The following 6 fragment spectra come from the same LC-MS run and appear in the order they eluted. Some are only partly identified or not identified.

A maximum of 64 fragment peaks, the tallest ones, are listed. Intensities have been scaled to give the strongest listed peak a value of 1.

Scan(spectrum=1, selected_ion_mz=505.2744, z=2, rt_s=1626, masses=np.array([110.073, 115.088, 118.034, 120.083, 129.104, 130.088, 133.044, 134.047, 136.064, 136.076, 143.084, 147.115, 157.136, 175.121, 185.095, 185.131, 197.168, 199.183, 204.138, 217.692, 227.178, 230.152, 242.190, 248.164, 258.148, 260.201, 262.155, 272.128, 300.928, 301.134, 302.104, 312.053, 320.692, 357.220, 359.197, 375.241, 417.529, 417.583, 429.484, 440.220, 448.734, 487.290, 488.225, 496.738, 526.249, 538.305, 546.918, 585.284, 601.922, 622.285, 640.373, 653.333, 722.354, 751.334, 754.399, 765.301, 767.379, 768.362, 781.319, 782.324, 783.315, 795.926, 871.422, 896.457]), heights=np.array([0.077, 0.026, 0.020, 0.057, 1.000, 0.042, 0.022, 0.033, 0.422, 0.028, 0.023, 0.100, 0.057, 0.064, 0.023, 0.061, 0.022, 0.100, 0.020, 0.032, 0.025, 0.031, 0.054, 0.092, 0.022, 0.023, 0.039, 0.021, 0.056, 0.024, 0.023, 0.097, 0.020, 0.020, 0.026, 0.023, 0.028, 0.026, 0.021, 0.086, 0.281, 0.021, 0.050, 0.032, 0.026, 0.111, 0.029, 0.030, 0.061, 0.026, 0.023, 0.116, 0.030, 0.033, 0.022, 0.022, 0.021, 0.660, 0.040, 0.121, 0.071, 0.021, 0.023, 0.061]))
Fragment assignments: 136.076: immonium Y, 175.121: y1, 242.190: b2, 357.220: b3, 375.241: y3, 440.220: y7-NH3 2+, 448.734: y7 2+, 538.305: y4, 653.333: y5, 751.334: y6-NH3, 768.362: y6, 896.457: y7
Putative peptide: IKN[Deamidated]DYTVR - 99%
Formula: C44H72N12O15
Calculated mass: 1008.5240 Da
Bonds covered: 6 of 7
Organism: Leuconostoc gasicomitatum
Precursor neutral mass: 1008.534 Da
Stretches of unproven order: T6-V7

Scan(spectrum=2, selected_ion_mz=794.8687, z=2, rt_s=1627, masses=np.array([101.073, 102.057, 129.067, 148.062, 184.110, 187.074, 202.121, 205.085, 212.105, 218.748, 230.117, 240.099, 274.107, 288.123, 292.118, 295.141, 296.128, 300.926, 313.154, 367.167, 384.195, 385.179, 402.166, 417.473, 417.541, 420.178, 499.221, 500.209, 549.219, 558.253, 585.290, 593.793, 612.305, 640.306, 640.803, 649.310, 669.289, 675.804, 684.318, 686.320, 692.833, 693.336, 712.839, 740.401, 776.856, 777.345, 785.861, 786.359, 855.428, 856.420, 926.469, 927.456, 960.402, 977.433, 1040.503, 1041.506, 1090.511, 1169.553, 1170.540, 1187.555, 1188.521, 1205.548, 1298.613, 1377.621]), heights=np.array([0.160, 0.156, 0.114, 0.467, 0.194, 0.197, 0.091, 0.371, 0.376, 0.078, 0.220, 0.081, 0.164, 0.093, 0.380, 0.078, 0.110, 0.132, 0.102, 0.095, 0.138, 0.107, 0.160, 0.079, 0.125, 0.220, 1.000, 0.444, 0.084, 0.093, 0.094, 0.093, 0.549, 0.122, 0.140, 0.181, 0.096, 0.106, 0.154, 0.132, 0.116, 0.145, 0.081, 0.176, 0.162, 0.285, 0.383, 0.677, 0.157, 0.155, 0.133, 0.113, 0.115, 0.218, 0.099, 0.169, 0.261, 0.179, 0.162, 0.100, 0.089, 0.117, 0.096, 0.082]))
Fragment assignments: 101.073: a1, 102.057: immonium E, 148.062: y1, 187.074: y2-H2O, 202.121: a2, 205.085: y2, 212.105: b2-H2O, 230.117: b2, 274.107: y3-H2O, 292.118: y3, 295.141: b3-H2O, 296.128: b3-NH3, 313.154: b3, 367.167: b4-NH3, 384.195: b4, 402.166: y4-H2O, 420.178: y4, 499.221: b5, 549.219: y5, 585.290: b11 2+, 612.305: b6, 640.306: b12-H2O 2+, 640.803: b12-NH3 2+, 649.310: b12 2+, 684.318: b13-NH3 2+, 692.833: b13 2+, 693.336: b13 2+ 13C, 740.401: b7, 785.861: precursor-H2O 2+, 786.359: precursor-NH3 2+, 855.428: b8, 926.469: b9, 960.402: y9-NH3, 977.433: y9, 1040.503: b10, 1090.511: y10, 1169.553: b11, 1188.521: y11-NH3, 1205.548: y11
Putative peptide: QTT[Dehydrated]ADIKDANEQSGE - 60%; or QT[Dehydrated]TADIKDANEQSGE - 30%
Precursor neutral mass: 1587.723 Da

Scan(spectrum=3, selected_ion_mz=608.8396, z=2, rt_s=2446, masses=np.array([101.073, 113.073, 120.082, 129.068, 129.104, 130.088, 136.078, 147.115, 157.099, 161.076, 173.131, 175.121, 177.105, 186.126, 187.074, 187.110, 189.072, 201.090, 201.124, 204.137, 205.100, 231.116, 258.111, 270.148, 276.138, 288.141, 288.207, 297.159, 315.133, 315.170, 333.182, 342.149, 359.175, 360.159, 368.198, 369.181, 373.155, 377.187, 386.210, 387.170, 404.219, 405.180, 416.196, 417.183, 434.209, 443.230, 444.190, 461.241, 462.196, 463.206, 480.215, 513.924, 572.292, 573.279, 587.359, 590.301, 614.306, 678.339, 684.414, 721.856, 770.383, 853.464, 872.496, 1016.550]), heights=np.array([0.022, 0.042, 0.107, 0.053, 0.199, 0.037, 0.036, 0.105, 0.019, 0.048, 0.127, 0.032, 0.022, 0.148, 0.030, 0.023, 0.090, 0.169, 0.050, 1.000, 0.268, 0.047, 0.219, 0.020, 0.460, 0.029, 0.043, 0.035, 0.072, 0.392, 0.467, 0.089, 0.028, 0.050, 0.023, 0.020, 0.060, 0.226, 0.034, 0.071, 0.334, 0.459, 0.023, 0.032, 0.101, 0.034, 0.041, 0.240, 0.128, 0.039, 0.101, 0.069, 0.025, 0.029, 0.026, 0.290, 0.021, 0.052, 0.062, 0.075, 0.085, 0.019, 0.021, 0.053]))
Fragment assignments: 173.131: a2, 175.121: y1, 201.124: b2, 587.359: y5, 684.414: y6, 872.496: y8, 1016.550: y10
Putative peptide: SLGSSTPVN[Deamidated]VVR - 25%; or something else - 75%
Precursor neutral mass: 1215.665 Da

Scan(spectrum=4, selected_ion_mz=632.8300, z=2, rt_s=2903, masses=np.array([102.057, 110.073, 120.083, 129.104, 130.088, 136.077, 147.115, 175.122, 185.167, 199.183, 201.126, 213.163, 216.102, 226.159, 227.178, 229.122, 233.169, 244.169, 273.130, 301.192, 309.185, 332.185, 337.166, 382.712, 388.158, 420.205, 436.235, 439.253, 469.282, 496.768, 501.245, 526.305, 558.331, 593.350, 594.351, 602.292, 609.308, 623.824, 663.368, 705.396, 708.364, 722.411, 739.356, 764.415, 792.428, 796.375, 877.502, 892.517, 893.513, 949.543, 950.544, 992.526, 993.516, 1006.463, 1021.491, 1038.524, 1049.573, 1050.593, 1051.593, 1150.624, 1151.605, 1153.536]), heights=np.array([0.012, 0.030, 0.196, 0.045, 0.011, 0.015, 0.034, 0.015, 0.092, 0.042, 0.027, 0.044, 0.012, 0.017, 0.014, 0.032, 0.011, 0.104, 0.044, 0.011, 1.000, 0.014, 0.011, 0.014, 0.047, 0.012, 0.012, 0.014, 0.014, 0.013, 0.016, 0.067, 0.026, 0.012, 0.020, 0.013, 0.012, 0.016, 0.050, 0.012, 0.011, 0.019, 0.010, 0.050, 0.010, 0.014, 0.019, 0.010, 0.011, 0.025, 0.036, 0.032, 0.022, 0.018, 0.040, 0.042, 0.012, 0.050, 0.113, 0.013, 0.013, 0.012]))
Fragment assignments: 110.073: immonium H, 129.104: y1-H2O, 130.088: y1-NH3, 147.115: y1, 226.159: y2-H2O, 244.169: y2, 273.130: b2, 332.185: y6 2+, 382.712: y7 2+, 388.158: b3, 420.205: internal HGPQ, 439.253: y8 2+, 469.282: y4, 496.768: y9 2+, 501.245: b4, 526.305: y5, 602.292: b5, 623.824: precursor-H2O 2+, 663.368: y6, 739.356: b6, 764.415: y7, 796.375: b7, 877.502: y8, 992.526: y9, 1021.491: b9
Putative peptide: [Formyl]-MLDLTHGPQPK - 85%; or something else - 15%
Formula: C55H89N15O17S
Calculated mass: 1263.6282 Da
Bonds covered: 8 of 10
Organism: Leuconostoc gasicomitatum
Precursor neutral mass: 1263.645 Da
Stretches of unproven order: M1-L2, P8-Q9

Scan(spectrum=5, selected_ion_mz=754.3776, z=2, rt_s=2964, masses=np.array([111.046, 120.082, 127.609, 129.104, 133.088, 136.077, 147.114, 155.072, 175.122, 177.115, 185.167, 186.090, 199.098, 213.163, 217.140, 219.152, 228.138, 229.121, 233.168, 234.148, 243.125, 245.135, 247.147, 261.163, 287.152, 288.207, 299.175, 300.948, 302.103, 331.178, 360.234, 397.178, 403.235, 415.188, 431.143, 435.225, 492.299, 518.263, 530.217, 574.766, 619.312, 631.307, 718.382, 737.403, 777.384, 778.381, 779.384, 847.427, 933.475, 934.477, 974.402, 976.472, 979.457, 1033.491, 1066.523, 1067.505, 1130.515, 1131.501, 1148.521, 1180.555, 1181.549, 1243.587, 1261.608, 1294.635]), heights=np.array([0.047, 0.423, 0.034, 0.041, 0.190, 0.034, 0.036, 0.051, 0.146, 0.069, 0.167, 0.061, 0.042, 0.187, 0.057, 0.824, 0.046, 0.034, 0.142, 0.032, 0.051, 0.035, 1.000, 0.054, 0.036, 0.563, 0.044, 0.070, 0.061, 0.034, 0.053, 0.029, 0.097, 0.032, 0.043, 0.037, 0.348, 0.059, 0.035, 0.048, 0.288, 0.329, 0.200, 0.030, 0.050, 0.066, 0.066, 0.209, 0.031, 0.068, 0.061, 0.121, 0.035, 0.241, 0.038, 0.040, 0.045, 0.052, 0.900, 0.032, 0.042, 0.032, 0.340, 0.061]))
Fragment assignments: 120.082: immonium F, 175.122: y1, 219.152: a2, 229.121: internal LN[Deamidated], 233.168: internal FL-CO, 247.147: b2, 261.163: internal FL, 288.207: y2, 302.103: internal N[Deamidated]GE, 360.234: b3, 403.235: y3, 415.188: internal LN[Deamidated]GE, 431.143: internal N[Deamidated]GEE, 518.263: y4, 574.766: y10 2+, 619.312: y5, 631.307: y11 2+, 718.382: y6, 847.427: y7, 976.472: y8, 1033.491: y9, 1130.515: y10-H2O, 1131.501: y10-NH3, 1148.521: y10, 1243.587: y11-H2O, 1261.608: y11
Putative peptide: VFLN[Deamidated]GEEVTDDIR - 99%
Formula: C65H102N16O25
Calculated mass: 1506.7202 Da
Bonds covered: 11 of 12
Organism: Leuconostoc gasicomitatum
Precursor neutral mass: 1506.741 Da
Stretches of unproven order: V1-F2

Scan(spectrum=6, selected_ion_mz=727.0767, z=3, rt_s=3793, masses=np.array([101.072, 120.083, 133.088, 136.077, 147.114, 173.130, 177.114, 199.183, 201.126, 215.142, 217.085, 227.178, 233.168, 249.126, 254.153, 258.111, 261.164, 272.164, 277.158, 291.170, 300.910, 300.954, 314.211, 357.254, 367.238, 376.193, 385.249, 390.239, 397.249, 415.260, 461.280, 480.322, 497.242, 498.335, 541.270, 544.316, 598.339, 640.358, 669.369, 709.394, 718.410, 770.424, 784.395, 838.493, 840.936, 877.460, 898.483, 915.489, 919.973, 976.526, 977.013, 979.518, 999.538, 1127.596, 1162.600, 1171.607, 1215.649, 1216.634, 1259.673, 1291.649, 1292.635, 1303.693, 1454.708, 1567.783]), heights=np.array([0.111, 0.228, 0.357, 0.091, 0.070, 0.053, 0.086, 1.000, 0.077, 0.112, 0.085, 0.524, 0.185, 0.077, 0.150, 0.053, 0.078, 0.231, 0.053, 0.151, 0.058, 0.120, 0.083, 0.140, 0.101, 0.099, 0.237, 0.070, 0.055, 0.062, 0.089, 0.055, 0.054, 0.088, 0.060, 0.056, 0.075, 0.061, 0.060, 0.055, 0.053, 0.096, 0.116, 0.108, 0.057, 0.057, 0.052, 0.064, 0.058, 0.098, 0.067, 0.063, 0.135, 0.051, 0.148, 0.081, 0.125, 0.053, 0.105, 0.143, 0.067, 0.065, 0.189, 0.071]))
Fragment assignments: 101.072: immonium Q, 136.077: immonium Y, 147.114: y1, 173.130: internal LS-CO, 199.183: a2, 201.126: internal LS, 227.178: b2, 254.153: internal LSA-H2O, 272.164: internal LSA, 277.158: internal IY, 291.170: y3, 314.211: internal ILS, 385.249: internal ILSA, 390.239: y4, 461.280: y5, 480.322: b5-H2O, 498.335: b5, 598.339: y6, 669.369: y7, 770.424: y8, 784.395: y14 2+, 840.936: y15 2+, 898.483: y9, 919.973: y17 2+, 976.526: y18 2+, 999.538: y10, 1162.600: y11, 1291.649: y12, 1454.708: y13, 1567.783: y14
Putative peptide: LILSAIIYEYTQTAHAVGSK with an M+1 precursor - 99%
Formula: C100H160N24O30
Calculated mass: 2177.1732 Da
Bonds covered: 16 of 19
Precursor neutral mass: 2178.208 Da (M+1 peak)
Stretches of unproven order: S4-A5, G18-S19

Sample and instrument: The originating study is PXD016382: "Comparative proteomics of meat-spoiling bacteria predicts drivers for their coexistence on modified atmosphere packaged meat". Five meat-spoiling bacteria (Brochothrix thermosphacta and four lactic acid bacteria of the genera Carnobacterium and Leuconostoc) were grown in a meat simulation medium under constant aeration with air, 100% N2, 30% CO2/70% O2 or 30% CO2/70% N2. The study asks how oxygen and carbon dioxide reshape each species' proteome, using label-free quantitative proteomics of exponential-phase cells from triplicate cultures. Sample details: material: bacterial cells; medium: meat simulation medium; time: exponential growth phase. Enzyme: trypsin. MS2 spectra: HCD, acquired on Q Exactive HF-X.